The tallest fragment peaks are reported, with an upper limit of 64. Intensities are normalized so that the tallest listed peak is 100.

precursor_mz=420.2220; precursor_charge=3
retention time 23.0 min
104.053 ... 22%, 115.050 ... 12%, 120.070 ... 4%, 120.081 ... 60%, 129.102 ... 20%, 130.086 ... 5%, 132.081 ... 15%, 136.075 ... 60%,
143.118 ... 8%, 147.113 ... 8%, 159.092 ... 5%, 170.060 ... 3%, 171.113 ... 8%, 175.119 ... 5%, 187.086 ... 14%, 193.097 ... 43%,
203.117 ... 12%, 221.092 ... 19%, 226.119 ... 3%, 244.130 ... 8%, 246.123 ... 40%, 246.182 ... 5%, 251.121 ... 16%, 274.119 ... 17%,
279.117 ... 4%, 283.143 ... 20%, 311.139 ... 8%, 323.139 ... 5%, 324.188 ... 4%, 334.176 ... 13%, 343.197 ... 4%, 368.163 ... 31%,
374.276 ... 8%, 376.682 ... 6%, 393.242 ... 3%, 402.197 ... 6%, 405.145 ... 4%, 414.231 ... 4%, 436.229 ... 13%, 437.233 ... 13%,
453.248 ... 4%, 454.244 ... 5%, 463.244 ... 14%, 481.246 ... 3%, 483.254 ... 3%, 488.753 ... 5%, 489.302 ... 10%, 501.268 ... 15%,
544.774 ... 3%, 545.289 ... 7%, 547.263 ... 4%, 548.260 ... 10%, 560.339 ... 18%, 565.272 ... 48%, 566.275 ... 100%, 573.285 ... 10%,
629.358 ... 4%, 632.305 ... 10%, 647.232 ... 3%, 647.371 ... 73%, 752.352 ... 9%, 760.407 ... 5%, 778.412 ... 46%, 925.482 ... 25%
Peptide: LGYFMSADKVK
Conf.: confident
Molecular formula: C58H91N13O16S
Mass error: +1.1 ppm
Intensity explained: 63%
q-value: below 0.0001
From protein: Multifunctional fusion protein (lpxC, B2UNL5)
Position in protein: 378-388
Protein's organism: Akkermansia muciniphila
Fragment matches: 104.053 (imm M), 120.081 (imm F), 129.102 (y1-H2O), 130.086 (y1-NH3), 136.075 (imm Y), 143.118 (a2), 147.113 (y1), 171.113 (b2), 193.097 (internal-GY-CO), 221.092 (internal-GY), 244.130 (internal-DK), 246.182 (y2), 251.121 (internal-FM-CO), 279.117 (internal-FM), 283.143 (internal-YF-CO), 311.139 (internal-YF), 324.188 (y6++), 334.176 (b3), 343.197 (internal-DKV), 368.163 (internal-GYF), 374.276 (y3), 402.197 (internal-SADK), 405.145 (internal-MSAD), 453.248 (a4), 454.244 (y8-H2O++), 463.244 (y8++), 481.246 (b4), 489.302 (y4), 544.774 (y9++), 548.260 (b10-NH3++), 560.339 (y5), 573.285 (y10++), 629.358 (y6-H2O), 647.371 (y6), 752.352 (b7-H2O), 760.407 (y7-H2O), 778.412 (y7), 925.482 (y8)

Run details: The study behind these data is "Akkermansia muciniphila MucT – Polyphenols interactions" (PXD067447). The sample under study is from Akkermansia muciniphila ATCC BAA-835. Protein digestion was performed with trypsin. Measured on Orbitrap Exploris 480 (HCD).